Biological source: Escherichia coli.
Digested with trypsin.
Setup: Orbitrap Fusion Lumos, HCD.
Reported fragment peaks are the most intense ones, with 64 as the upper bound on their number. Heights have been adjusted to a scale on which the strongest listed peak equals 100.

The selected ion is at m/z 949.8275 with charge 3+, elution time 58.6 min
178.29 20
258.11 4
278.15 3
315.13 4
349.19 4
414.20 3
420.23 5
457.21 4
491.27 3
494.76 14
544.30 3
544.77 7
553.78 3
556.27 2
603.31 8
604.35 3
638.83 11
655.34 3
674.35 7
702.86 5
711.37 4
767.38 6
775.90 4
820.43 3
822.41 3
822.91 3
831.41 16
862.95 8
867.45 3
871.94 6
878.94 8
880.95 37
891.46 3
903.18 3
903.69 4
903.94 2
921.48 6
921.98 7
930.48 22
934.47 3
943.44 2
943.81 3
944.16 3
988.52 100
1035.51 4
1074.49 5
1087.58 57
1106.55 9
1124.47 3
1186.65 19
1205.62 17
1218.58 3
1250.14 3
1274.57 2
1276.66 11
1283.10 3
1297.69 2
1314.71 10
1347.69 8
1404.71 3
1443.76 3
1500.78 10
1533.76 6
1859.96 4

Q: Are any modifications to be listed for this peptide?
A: No, none.

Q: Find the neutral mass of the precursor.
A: 2846.461 Da, which is the difference m/z − 1.00728 multiplied by 3.

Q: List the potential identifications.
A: KQYQEGSLTAVAAGEQVVPASELAAAMK (confidence 99%)

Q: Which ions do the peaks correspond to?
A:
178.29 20 n/a
258.11 4 internal-QE
278.15 3 y2
315.13 4 internal-QEG
349.19 4 y3
414.20 3 internal-GEQV
420.23 5 b3
457.21 4 n/a
491.27 3 y5
494.76 14 y10²⁺
544.30 3 y11²⁺
544.77 7 b10-H2O²⁺
553.78 3 b10²⁺
556.27 2 n/a
603.31 8 b11²⁺
604.35 3 y6
638.83 11 b12²⁺
655.34 3 n/a
674.35 7 b13²⁺
702.86 5 b14²⁺
711.37 4 n/a
767.38 6 b15²⁺
775.90 4 n/a
820.43 3 y8
822.41 3 b16-H2O²⁺
822.91 3 b16-NH3²⁺
831.41 16 b16²⁺
862.95 8 y18-NH3²⁺
867.45 3 n/a
871.94 6 b17-H2O²⁺
878.94 8 n/a
880.95 37 b17²⁺
891.46 3 y9
903.18 3 n/a
903.69 4 n/a
903.94 2 n/a
921.48 6 b18-H2O²⁺
921.98 7 b18-NH3²⁺
930.48 22 b18²⁺
934.47 3 b8
943.44 2 n/a
943.81 3 n/a
944.16 3 p-NH3³⁺
988.52 100 y10
1035.51 4 b9
1074.49 5 n/a
1087.58 57 y11
1106.55 9 b10
1124.47 3 n/a
1186.65 19 y12
1205.62 17 b11
1218.58 3 n/a
1250.14 3 b25²⁺
1274.57 2 n/a
1276.66 11 b12
1283.10 3 n/a
1297.69 2 y13-NH3
1314.71 10 y13
1347.69 8 b13
1404.71 3 b14
1443.76 3 y14
1500.78 10 y15
1533.76 6 b15
1859.96 4 b18

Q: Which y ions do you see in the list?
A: y2, y3, y5, y6, y8, y9, y10, y11, y12, y13, y14 and y15.

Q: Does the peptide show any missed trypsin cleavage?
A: Missed cleavages: 1; C-terminal to K1.